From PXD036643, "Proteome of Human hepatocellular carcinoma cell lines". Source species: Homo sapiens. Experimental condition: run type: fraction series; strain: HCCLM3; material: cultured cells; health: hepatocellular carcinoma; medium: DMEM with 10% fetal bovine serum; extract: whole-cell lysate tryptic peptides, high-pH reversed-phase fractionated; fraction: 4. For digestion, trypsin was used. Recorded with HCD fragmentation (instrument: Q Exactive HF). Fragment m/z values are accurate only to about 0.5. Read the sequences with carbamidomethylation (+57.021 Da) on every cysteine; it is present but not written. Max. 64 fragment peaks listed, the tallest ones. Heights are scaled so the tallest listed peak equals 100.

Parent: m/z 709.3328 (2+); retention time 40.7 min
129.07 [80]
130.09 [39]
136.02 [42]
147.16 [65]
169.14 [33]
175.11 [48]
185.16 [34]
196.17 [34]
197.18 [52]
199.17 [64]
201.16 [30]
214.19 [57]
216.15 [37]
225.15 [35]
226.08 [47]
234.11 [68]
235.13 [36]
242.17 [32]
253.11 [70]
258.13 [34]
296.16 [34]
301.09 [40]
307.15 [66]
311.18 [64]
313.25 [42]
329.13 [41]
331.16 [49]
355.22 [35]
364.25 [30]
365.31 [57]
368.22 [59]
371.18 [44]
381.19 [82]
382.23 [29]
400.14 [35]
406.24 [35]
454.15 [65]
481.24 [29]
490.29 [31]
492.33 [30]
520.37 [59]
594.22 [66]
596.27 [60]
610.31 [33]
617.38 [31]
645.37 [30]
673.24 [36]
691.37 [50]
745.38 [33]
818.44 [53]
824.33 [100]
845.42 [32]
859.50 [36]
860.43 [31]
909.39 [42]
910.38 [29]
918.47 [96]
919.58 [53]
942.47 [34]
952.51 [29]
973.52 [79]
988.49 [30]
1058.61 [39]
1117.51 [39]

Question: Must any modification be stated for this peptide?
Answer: No.

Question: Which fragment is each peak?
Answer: 147.16 y1 | 307.15 y2 | 454.15 y3 | 364.25 y5^2+ | 824.33 y6 | 596.27 y9^2+ | 594.22 b5 | 691.37 b6 | 129.07 y1-H2O | 199.17 a2

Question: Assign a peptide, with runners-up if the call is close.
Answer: LIDHDPCLFCK [98%]

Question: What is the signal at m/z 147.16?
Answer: The ion y1 gives the peak at m/z 147.16; it corresponds to the last residue (K), charge 1+.

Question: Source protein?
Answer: Abnormal spindle-like microcephaly-associated protein (ASPM, Q8IZT6), residues 905 to 915.

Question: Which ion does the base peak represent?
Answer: m/z: 824.33 | Ion: y6 | Description: the last 6 residues (PCLFCK), charge 1+